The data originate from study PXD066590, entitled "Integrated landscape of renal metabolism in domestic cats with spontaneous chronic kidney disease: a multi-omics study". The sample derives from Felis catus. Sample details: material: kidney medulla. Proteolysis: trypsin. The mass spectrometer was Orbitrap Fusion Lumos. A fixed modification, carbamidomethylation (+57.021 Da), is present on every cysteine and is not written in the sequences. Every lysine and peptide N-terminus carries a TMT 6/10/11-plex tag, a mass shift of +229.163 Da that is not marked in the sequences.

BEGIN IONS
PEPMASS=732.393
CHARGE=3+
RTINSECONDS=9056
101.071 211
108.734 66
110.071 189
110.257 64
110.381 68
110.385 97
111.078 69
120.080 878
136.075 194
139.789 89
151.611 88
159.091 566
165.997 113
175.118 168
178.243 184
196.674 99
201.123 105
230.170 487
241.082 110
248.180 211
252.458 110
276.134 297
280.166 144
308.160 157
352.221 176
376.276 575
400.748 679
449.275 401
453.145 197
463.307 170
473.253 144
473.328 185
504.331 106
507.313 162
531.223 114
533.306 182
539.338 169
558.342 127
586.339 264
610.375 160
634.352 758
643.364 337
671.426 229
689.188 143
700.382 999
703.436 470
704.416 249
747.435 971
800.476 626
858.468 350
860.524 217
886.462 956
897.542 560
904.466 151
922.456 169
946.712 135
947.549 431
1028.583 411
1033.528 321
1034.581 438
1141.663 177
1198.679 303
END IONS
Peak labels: imm(Q) = 101.071, imm(F) = 120.080, imm(W) = 159.091, y1 = 175.118, internal SL = 201.123, intact tag = 230.170, internal FQ = 276.134, b2 = 473.253, y5 = 533.306, a3 = 558.342, b3 = 586.339, y6 = 634.352, b4 = 643.364, b5 = 700.382, y7 = 747.435, a6 = 858.468, y8 = 860.524, b6 = 886.462, y9 = 947.549, b7 = 1033.528, y10 = 1034.581
ID: DQLGGWFQSSLLTSVATR
Estimated probability: 99%
Lower-ranked matches: -
Modifications: only the fixed ones
Elemental formula: C95[13C]4H156N25[15N]O30
Calculated monoisotopic mass: 2194.1585 Da
Explained intensity: 51%
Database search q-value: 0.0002
Source protein: isoleucine--tRNA ligase (IARS2, A0ABI7W322)
Location: 653-670
Taxon: Felis catus
Neutral mass: 2194.157 Da
Residues the ladder does not order: D1-Q2, S14-T17